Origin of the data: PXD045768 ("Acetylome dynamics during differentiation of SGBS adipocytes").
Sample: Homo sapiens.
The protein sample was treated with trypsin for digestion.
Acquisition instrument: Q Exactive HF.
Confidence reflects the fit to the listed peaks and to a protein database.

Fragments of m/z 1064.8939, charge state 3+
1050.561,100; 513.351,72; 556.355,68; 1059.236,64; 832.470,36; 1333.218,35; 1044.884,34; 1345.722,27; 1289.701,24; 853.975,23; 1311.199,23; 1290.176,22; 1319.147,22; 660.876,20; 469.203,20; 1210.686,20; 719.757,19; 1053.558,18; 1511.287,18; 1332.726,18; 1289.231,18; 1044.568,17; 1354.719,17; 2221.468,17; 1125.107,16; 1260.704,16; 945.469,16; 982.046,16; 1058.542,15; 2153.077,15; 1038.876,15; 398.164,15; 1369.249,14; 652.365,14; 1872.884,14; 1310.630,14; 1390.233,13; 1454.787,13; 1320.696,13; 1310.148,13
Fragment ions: 513.35: y4; 832.47: y14^2; 982.05: y17^2; 1260.70: y22^2; 1332.73: y24^2; 1511.29: y28^2; 652.37: int PTDKPL; 1333.22: y24^2+i
Proposed peptide: K(+42.01)DGNASGTTLLEALDC(+57.02)ILPPTRPTDKPLR with an M+1 precursor
Confidence: likely
Other contenders: K(+42.01)DGN(+0.98)ASGTTLLEALDC(+57.02)ILPPTRPTDKPLR [long shot]
Measured neutral mass: 3191.660 Da (M+1 peak)